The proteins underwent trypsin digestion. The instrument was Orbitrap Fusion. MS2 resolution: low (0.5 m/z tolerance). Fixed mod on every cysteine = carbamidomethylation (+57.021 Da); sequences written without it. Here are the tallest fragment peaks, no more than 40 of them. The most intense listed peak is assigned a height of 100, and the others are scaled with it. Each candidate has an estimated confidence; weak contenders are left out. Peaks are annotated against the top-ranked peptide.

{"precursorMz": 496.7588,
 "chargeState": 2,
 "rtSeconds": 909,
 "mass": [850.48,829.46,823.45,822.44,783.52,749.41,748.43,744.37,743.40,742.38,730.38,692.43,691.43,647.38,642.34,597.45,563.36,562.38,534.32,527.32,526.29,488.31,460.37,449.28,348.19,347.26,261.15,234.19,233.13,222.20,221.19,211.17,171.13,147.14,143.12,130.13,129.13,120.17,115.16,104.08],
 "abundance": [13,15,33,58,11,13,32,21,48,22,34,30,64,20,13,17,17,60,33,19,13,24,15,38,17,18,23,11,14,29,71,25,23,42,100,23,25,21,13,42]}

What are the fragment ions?
y1 147.14, y2 234.19, y3 348.19, y4 449.28, y5 562.38, y6 691.43, y7 822.44, b2 171.13, y1-H2O 129.13, b5-H2O 526.29, b7-NH3 742.38, b8-NH3 829.46, a2 143.12, M immonium 104.08, y5 iso1 563.36, y6 iso1 692.43, y7 iso1 823.45

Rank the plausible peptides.
GIMEITNSK
Conf.: very high, 99%

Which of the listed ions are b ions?
b2.